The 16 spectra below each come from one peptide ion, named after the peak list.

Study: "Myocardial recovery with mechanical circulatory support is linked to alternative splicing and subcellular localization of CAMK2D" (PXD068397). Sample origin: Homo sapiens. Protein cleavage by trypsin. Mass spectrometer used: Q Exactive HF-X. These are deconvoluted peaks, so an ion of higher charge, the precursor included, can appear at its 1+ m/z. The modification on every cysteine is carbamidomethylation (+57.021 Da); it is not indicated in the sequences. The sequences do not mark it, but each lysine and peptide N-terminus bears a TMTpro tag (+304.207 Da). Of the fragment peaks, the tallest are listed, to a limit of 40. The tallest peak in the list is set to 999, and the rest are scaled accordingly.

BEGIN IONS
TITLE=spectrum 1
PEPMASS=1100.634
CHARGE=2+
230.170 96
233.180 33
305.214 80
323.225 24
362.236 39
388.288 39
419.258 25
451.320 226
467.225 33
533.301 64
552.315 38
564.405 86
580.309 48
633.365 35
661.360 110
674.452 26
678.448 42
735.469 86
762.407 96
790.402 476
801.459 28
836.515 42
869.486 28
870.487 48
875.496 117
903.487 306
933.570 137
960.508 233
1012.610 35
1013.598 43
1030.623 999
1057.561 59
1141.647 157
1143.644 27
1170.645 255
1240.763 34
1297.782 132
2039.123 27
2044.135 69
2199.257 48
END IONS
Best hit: GGNQEIGPLPPTGNLK [99%]
Bonds covered: 15 of 15 | Source protein: Cardiomyopathy-associated protein 5 (CMYA5, Q8N3K9) | Order not shown by the fragments: none
Labelled peaks:
1030.623: y7+
790.402: b5+
903.487: b6+
1170.645: b9+
960.508: b7+
451.320: y1+
933.570: y6+
1297.782: y10+
875.496: a6+
661.360: b4+
762.407: a5+
735.469: y4+
564.405: y2+
305.214: cleaved tag
533.301: b3+
1057.561: b8+
580.309: int PPTGNL
1013.598: y7-NH3+
678.448: y3+
836.515: y5+
362.236: b1+
1012.610: y7-H2O+
633.365: a4+
1240.763: y9+
467.225: int PPTGN
419.258: b2+

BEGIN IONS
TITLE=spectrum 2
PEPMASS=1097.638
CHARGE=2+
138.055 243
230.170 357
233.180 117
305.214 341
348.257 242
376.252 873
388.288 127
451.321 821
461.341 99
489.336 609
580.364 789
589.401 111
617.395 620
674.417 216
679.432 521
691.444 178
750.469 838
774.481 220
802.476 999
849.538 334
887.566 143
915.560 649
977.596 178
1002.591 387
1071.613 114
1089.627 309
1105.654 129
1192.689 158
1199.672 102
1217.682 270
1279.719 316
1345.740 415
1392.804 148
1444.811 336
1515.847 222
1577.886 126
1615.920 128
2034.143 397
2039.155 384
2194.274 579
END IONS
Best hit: ALQGQISSQQVAVEK [99%]
Bonds covered: 14 of 14 | Source protein: Dystonin (DST, Q03001) | Order not shown by the fragments: none
Labelled peaks:
802.476: b5+
376.252: b1+
750.469: y4+
451.321: y1+
580.364: y2+
915.560: b6+
617.395: b3+
489.336: b2+
2194.274: precursor+
679.432: y3+
1345.740: b10+
1002.591: b7+
305.214: cleaved tag
1444.811: b11+
849.538: y5+
1279.719: y9+
1089.627: b8+
1217.682: b9+
348.257: a1+
1515.847: b12+
774.481: a5+
674.417: b4+
977.596: y6+
1192.689: y8+
1392.804: y10+
887.566: a6+
1105.654: y7+
1577.886: y12+
1071.613: b8-H2O+
589.401: a3+
1199.672: b9-H2O+
461.341: a2+

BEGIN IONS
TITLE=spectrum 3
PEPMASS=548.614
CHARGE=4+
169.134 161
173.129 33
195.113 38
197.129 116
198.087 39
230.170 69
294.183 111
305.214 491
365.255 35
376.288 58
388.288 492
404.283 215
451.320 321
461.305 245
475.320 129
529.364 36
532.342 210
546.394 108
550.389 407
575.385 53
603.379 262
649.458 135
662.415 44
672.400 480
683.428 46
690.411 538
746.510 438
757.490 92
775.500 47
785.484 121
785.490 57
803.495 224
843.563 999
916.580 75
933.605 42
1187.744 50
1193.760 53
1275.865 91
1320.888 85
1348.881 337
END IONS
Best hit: VAGASLLKPPVVK [99%]
Bonds covered: 12 of 12 | Source protein: Myosin-binding protein C, cardiac-type (MYBPC3, Q14896) | Order not shown by the fragments: none
Labelled peaks:
843.563: y5+
690.411: b5+
305.214: cleaved tag
672.400: b5-H2O+
746.510: y4+
550.389: y2+
1348.881: b8+
451.320: y1+
603.379: b4+
803.495: b6+
404.283: b1+
532.342: b3+
169.134: int PV-CO
649.458: y3+
475.320: b2+
785.484: b6-H2O+
197.129: int PV
294.183: int PPV
546.394: int LK
1275.865: y6+
1320.888: a8+
916.580: b7+
376.288: a1+
575.385: a4+
775.500: a6+
662.415: a5+
195.113: int PP

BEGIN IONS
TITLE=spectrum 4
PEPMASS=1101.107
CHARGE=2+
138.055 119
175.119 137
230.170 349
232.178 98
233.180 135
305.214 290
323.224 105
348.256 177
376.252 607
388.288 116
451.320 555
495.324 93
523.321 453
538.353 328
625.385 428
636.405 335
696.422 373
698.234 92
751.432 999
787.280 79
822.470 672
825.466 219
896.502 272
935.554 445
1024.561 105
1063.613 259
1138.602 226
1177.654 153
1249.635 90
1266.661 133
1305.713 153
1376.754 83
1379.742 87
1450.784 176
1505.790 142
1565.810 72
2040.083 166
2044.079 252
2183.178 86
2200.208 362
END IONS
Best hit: AFLDALQNQAEASSK [99%]
Bonds covered: 14 of 14 | Source protein: Heat shock protein 75 kDa, mitochondrial (TRAP1, Q12931) | Order not shown by the fragments: none
Labelled peaks:
751.432: b4+
822.470: b5+
376.252: b1+
451.320: y1+
523.321: b2+
935.554: b6+
625.385: y3+
696.422: y4+
636.405: b3+
538.353: y2+
305.214: cleaved tag
896.502: y6+
1063.613: b7+
1138.602: y8+
825.466: y5+
348.256: a1+
1450.784: y11+
1177.654: b8+
1305.713: b9+
1505.790: b11+
1266.661: y9+
1024.561: y7+
495.324: a2+
1249.635: y9-NH3+
1379.742: y10+
1376.754: b10+
1565.810: y12+

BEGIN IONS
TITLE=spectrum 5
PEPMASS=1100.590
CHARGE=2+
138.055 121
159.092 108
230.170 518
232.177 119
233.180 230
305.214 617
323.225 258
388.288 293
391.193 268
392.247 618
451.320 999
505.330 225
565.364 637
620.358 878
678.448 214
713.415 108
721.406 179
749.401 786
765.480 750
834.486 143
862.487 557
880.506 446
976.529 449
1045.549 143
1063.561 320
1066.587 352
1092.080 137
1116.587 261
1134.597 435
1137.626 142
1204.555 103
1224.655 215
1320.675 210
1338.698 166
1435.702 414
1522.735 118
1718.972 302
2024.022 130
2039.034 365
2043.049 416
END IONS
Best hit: SIDELNSAWDSLNK [99%]
Bonds covered: 13 of 13 | Source protein: Dystonin (DST, Q03001) | Order not shown by the fragments: none
Labelled peaks:
451.320: y1+
620.358: b3+
749.401: b4+
765.480: y4+
565.364: y2+
392.247: b1+
305.214: cleaved tag
862.487: b5+
976.529: b6+
880.506: y5+
1134.597: b8+
1435.702: b10+
1066.587: y6+
1063.561: b7+
1116.587: b8-H2O+
505.330: b2+
1224.655: y8+
678.448: y3+
1320.675: b9+
721.406: a4+
1338.698: y9+
1045.549: b7-H2O+
834.486: a5+
1137.626: y7+
1092.080: precursor-NH3++
1522.735: b11+
159.092: Imm-W

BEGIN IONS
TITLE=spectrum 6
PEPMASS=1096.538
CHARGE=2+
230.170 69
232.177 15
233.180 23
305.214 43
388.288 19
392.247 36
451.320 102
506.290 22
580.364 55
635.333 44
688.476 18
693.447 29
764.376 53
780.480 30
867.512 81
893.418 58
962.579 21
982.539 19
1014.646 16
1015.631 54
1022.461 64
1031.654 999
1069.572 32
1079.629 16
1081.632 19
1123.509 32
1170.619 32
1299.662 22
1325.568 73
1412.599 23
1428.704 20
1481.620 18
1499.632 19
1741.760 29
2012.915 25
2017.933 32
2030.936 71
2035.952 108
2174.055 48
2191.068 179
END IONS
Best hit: SNEEEETSDSSLEK [99%]
Bonds covered: 13 of 13 | Source protein: Supervillin (SVIL, O95425) | Order not shown by the fragments: none
Labelled peaks:
451.320: y1+
867.512: y5+
1325.568: b9+
1022.461: b6+
893.418: b5+
580.364: y2+
764.376: b4+
635.333: b3+
305.214: cleaved tag
392.247: b1+
1170.619: y8+
1069.572: y7+
1123.509: b7+
780.480: y4+
693.447: y3+
1741.760: b13+
1412.599: b10+
506.290: b2+
1299.662: y9+
1428.704: y10+
982.539: y6+
1499.632: b11+
1481.620: b11-H2O+

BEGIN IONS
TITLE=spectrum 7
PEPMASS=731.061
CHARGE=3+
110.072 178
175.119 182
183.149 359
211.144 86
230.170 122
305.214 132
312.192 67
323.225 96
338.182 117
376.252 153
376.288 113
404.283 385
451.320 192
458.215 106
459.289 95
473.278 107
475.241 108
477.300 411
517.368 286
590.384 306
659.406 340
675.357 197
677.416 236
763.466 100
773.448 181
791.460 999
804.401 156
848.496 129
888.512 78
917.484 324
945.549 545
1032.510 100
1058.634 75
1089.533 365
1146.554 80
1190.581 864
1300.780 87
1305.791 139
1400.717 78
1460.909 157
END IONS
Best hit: ATISNPITGDLETVHYR [99%]
Bonds covered: 15 of 16 | Source protein: Prolyl 4-hydroxylase subunit alpha-1 (P4HA1, P13674) | Order not shown by the fragments: T13-V14
Labelled peaks:
791.460: b5+
1190.581: y10+
477.300: b2+
1089.533: y9+
183.149: int PI-CO
659.406: b4-H2O+
917.484: y7+
590.384: b3+
677.416: b4+
675.357: y5+
175.119: y1+
773.448: b5-H2O+
110.072: Imm-H
804.401: y6+
376.252: b1+
305.214: cleaved tag
338.182: y2+
475.241: y3+
458.215: y3-NH3+
1032.510: y8+
763.466: a5+
459.289: b2-H2O+
211.144: int PI
888.512: b6+
1400.717: y12+
312.192: int PIT

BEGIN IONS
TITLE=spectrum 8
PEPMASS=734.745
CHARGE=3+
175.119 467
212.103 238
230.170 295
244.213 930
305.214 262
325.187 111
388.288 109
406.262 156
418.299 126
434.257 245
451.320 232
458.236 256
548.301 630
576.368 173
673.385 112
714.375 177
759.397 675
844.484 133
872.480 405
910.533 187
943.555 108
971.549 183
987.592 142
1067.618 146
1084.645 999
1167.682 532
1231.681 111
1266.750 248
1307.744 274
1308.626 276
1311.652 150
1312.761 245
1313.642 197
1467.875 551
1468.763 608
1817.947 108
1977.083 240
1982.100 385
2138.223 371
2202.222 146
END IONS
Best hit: ENPNLVM[+15.9949]PPKPADR [99%]
Bonds covered: 9 of 13 | Source protein: Protein flightless-1 homolog (FLII, Q13045) | Order not shown by the fragments: P3-N4, P9-K10, P11-D13
Labelled peaks:
1084.645: y7+
759.397: b4+
548.301: b2+
1167.682: y8-CH4SO+
175.119: y1+
872.480: b5+
305.214: cleaved tag
458.236: y4+
1266.750: y9-CH4SO+
434.257: b1+
910.533: int PPKPAD
971.549: b6+
406.262: a1+
2202.222: precursor+
1067.618: y7-NH3+
987.592: y6+
844.484: a5+
325.187: int PNL
1231.681: y8+
943.555: a6+

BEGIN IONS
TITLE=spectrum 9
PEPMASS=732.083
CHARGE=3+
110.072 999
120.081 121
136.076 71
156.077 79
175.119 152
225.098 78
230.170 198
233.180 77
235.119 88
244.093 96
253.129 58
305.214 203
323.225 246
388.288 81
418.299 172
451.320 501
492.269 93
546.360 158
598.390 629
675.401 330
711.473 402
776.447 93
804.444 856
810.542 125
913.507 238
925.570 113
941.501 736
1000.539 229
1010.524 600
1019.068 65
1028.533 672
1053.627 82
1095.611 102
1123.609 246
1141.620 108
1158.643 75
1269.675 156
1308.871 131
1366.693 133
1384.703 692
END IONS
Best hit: LQEEHSLQDVIFK [99%]
Bonds covered: 12 of 12 | Source protein: Endoplasmic reticulum-Golgi intermediate compartment protein 2 (ERGIC2, Q96RQ1) | Order not shown by the fragments: none
Labelled peaks:
110.072: Imm-H
804.444: b4+
941.501: b5+
1384.703: b9+
1028.533: b6+
598.390: y2+
1010.524: b6-H2O+
451.320: y1+
711.473: y3+
675.401: b3+
1123.609: b7-H2O+
913.507: a5+
1000.539: a6+
305.214: cleaved tag
418.299: b1+
546.360: b2+
1269.675: b8+
1366.693: b9-H2O+
810.542: y4+
120.081: Imm-F
925.570: y5+
1141.620: b7+
244.093: int QD
776.447: a4+
1053.627: y6+
225.098: int HS

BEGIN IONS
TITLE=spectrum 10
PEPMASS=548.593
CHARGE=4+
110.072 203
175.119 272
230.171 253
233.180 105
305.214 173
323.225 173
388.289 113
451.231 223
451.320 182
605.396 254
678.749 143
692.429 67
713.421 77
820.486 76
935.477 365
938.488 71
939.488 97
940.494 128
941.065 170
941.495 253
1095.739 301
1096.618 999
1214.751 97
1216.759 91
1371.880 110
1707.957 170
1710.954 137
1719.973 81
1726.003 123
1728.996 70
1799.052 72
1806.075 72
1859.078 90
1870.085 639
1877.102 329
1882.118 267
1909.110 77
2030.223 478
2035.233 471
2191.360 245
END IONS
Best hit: SKKDQSPGK [90%]
Bonds covered: 4 of 8 | Source protein: Myosin-7 (MYH7, P12883) | Order not shown by the fragments: S1-D4, P7-G8
Labelled peaks:
605.396: y3+
2191.360: precursor+
451.320: y1+
305.214: cleaved tag
1371.880: b4+
820.486: y5+
692.429: y4+

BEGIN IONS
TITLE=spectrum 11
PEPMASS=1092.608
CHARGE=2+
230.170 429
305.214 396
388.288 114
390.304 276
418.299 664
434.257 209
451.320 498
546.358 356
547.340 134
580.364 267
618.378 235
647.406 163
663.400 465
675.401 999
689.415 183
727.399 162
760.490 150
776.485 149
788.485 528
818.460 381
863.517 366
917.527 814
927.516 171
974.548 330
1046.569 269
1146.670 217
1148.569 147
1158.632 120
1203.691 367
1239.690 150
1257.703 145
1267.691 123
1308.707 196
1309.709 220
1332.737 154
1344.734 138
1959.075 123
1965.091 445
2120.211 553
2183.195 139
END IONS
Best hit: LQEIEGPSVSIM[+15.9949]EK [99%]
Bonds covered: 12 of 13 | Source protein: Collagen alpha-1(XIV) chain (COL14A1, Q05707) | Order not shown by the fragments: P7-S8
Labelled peaks:
675.401: b3+
917.527: b5+
418.299: b1+
788.485: b4+
451.320: y1+
663.400: y3-CH4SO+
305.214: cleaved tag
1203.691: y9-CH4SO+
863.517: y5-CH4SO+
546.358: b2+
974.548: b6+
390.304: a1+
580.364: y2+
1146.670: y8-CH4SO+
927.516: y5+
647.406: a3+
727.399: y3+
1332.737: y10-CH4SO+
1239.690: b9-H2O+
760.490: a4+
776.485: y4-CH4SO+
1257.703: b9+
1344.734: b10+
1267.691: y9+
1158.632: b8+

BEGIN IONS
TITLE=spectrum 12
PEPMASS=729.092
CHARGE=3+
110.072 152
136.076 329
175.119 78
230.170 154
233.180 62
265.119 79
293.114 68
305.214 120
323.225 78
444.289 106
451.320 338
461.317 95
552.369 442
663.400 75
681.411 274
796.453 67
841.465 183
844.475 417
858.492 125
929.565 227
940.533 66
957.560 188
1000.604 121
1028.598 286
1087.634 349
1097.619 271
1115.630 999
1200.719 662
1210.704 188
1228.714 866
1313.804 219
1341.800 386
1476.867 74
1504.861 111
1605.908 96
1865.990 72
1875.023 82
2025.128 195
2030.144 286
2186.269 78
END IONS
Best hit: RPWNVASLIYETK [99%]
Bonds covered: 10 of 12 | Source protein: Complement component C9 (C9, P02748) | Order not shown by the fragments: P2-N4
Labelled peaks:
1115.630: b7+
1228.714: b8+
1200.719: a8+
552.369: y2+
844.475: y4+
1341.800: b9+
1087.634: a7+
451.320: y1+
136.076: Imm-Y
1028.598: b6+
681.411: y3+
1097.619: b7-H2O+
929.565: a5+
1313.804: a9+
957.560: b5+
1210.704: b8-H2O+
841.465: b4-NH3+
858.492: b4+
1000.604: a6+
305.214: cleaved tag
1504.861: b10+
461.317: b1+
265.119: int YE-CO
663.400: y3-H2O+
1476.867: a10+
293.114: int YE
940.533: b5-NH3+

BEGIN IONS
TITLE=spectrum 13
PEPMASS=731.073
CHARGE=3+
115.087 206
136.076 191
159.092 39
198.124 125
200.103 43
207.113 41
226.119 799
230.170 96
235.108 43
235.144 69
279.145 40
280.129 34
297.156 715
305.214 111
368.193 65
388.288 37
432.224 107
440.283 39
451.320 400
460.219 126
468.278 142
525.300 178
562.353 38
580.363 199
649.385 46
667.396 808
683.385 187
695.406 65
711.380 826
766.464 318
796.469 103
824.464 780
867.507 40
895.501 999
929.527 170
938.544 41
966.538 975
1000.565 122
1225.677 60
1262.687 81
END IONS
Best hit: YGWLAAPQAYVSEK [99%]
Bonds covered: 12 of 13 | Source protein: 1,4-alpha-glucan-branching enzyme (GBE1, Q04446) | Order not shown by the fragments: P7-Q8
Labelled peaks:
895.501: b5+
966.538: b6+
711.380: b3+
667.396: y3+
226.119: int PQ
824.464: b4+
297.156: int APQ
451.320: y1+
766.464: y4+
580.363: y2+
136.076: Imm-Y
683.385: a3+
525.300: b2+
929.527: y5+
468.278: b1+
460.219: int PQAY
198.124: int PQ-CO
1000.565: y6+
305.214: cleaved tag
796.469: a4+
1262.687: b9+
368.193: int AAPQ
1225.677: y8+
649.385: y3-H2O+
200.103: int QA
235.108: int AY
938.544: a6+
207.113: int AY-CO
867.507: a5+
440.283: a1+
159.092: Imm-W
562.353: y2-H2O+

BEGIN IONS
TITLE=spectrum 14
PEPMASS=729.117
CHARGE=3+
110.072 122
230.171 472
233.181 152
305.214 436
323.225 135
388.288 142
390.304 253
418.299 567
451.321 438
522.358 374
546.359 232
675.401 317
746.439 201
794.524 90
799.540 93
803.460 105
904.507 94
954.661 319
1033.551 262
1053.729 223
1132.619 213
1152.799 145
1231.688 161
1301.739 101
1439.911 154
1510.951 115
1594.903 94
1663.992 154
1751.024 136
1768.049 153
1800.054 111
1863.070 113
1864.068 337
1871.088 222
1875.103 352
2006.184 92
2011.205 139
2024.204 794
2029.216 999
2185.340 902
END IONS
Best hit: IQEAGTEVVKAK [99%]
Bonds covered: 11 of 11 | Source protein: Malate dehydrogenase, mitochondrial (MDH2, P40926) | Order not shown by the fragments: none
Labelled peaks:
2185.340: precursor+
418.299: b1+
451.321: y1+
305.214: cleaved tag
522.358: y2+
954.661: y3+
675.401: b3+
1033.551: b7+
390.304: a1+
546.359: b2+
1053.729: y4+
1132.619: b8+
746.439: b4+
1231.688: b9+
1663.992: b10+
1439.911: y8+
1768.049: y11+
1152.799: y5+
1751.024: y11-NH3+
1510.951: y9+
803.460: b5+
904.507: b6+

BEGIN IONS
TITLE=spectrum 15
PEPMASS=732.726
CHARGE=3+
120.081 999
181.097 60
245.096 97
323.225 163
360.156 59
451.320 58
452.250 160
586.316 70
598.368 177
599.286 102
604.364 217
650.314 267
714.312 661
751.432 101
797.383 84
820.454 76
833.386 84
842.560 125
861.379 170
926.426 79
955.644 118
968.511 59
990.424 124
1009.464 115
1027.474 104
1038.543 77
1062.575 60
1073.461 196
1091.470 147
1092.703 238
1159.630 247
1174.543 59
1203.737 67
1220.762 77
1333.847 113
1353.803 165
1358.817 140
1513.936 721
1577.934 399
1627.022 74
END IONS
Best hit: ALDFSEAPSFTQPLVNR [90%]
Bonds covered: 4 of 16 | Source protein: Myosin-binding protein C, cardiac-type (MYBPC3, Q14896) | Order not shown by the fragments: A1-D3, S5-A7, P8-Q12, P13-R17
Labelled peaks:
120.081: Imm-F
604.364: b3+
598.368: y5+
751.432: b4+
1038.543: b7+
820.454: b5-H2O+

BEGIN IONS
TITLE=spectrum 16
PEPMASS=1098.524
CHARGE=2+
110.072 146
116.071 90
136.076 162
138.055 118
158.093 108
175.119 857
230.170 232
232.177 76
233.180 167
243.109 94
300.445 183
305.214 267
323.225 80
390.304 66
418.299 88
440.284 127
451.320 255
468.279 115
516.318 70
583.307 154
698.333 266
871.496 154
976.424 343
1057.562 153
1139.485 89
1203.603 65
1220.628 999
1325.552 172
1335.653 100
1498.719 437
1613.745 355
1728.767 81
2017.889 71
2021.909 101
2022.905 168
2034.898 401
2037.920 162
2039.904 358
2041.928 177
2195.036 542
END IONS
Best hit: YDDYDYGEINQLLDR [98%]
Bonds covered: 9 of 14 | Source protein: Sestrin-1 (SESN1, Q9Y6P5) | Order not shown by the fragments: G7-E8, I9-Q11, L12-D14
Labelled peaks:
1220.628: y10+
175.119: y1+
1498.719: y12+
1613.745: y13+
976.424: b5+
305.214: cleaved tag
698.333: b3+
1325.552: b8+
136.076: Imm-Y
583.307: b2+
871.496: y7+
1057.562: y9+
440.284: a1+
468.279: b1+
158.093: y1-NH3+
1335.653: y11+
243.109: int NQ
1139.485: b6+
1728.767: y14+
516.318: y4+
1203.603: y10-NH3+